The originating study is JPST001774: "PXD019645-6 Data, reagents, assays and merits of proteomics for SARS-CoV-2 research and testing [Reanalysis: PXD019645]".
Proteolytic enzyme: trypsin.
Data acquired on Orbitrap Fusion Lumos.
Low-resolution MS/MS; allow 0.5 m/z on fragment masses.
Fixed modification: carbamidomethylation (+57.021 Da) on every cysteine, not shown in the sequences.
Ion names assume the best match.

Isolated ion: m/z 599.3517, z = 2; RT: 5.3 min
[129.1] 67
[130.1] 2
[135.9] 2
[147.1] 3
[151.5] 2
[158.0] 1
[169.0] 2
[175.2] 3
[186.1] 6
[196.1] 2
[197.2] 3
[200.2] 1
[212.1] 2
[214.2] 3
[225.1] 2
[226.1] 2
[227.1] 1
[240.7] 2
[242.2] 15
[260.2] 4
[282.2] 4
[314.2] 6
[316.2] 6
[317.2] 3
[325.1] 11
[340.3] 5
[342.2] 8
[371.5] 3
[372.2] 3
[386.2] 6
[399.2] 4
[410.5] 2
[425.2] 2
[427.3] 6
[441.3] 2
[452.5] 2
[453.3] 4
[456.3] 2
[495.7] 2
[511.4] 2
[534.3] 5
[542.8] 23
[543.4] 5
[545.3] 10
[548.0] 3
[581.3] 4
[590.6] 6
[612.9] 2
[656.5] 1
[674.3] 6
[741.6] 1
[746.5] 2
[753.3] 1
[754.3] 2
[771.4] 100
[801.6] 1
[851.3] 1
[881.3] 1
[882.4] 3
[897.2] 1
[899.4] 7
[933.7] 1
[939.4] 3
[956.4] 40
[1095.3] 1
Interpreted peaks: 175.2 [y1] | 545.3 [y5] | 674.3 [y6] | 771.4 [y7] | 386.2 [y7 2+] | 899.4 [y8] | 956.4 [y9] | 542.8 [y10 2+] | 242.2 [b2] | 427.3 [b4] | 939.4 [y9-NH3] | 225.1 [b2-NH3] | 282.2 [b3-NH3] | 214.2 [a2] | 399.2 [a4]
Sequence: IKGQPESGILR, probability 0.99
Mods: none
Precursor error: +0.9 ppm
Matched intensity: 53%
Bonds covered: 7 of 10
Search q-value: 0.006
Neutral mass: 1196.689 Da